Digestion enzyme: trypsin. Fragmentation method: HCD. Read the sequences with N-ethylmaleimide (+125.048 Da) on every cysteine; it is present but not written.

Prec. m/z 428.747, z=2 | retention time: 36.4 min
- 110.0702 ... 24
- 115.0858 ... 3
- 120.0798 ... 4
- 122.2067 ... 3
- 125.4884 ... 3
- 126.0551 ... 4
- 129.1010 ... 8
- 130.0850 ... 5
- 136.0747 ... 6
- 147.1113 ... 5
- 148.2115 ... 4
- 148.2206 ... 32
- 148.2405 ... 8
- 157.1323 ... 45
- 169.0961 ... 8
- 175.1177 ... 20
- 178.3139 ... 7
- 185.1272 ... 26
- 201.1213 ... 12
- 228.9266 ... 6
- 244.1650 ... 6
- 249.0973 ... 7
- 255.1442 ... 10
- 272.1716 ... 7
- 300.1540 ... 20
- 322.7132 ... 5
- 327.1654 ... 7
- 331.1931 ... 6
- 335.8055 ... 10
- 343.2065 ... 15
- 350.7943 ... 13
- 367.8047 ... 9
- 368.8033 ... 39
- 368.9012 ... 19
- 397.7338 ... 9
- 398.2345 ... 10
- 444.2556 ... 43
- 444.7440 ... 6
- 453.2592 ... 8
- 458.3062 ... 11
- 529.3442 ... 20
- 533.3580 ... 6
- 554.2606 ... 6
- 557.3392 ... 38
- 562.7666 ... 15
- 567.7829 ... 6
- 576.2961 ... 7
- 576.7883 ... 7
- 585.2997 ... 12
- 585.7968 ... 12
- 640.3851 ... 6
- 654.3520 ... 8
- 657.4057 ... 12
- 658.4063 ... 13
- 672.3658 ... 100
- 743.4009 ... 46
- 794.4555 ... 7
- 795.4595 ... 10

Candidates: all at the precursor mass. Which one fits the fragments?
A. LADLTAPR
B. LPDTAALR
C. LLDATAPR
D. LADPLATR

Answer: A
Matched fragment ions of the b and y series: 9 for A, 2 for B, 5 for C and 6 for D.

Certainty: very strong
Labelled peaks:
m/z 157.13: a2
m/z 169.10: int AP
m/z 175.12: y1
m/z 185.13: b2
m/z 255.14: y2-NH3
m/z 272.17: y2
m/z 300.15: b3
m/z 343.21: y3
m/z 444.26: y4
m/z 557.34: y5
m/z 654.35: y6-H2O
m/z 672.37: y6
m/z 743.40: y7